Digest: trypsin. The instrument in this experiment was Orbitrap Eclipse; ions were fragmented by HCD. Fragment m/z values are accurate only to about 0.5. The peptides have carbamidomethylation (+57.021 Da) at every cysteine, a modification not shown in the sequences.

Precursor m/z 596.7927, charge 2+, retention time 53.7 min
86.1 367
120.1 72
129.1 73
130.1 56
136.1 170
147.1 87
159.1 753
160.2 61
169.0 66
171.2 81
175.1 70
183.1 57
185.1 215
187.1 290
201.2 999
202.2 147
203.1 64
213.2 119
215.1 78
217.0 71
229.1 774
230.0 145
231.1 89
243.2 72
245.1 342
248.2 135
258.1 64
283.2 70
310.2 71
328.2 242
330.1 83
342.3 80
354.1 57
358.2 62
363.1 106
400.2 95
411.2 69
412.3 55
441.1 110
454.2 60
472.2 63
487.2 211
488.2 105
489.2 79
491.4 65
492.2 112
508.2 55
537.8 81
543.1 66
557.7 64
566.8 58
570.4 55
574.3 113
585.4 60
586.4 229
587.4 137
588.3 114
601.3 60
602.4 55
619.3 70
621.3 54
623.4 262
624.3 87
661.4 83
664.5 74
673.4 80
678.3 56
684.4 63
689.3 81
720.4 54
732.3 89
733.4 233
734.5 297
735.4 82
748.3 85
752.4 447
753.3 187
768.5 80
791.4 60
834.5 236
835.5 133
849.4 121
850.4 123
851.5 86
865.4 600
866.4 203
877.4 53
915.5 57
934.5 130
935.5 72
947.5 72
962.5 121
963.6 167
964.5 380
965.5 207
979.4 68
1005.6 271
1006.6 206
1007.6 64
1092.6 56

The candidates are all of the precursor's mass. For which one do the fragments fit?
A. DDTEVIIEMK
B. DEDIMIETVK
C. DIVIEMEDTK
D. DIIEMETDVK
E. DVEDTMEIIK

Candidate C.

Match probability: 99%
Peak identities: immonium L/I 86.1; y1-H2O 129.1; y1 147.1; a2 201.2; b2 229.1; y2 248.2; b3-H2O 310.2; b3 328.2; y3 363.1; y4 492.2; b5 570.4; y5 623.4; y5 iso1 624.3; a6 673.4; y6 752.4; y6 iso1 753.3; y7 865.4; y7 iso1 866.4; y8-NH3 947.5; y8 964.5; y8 iso1 965.5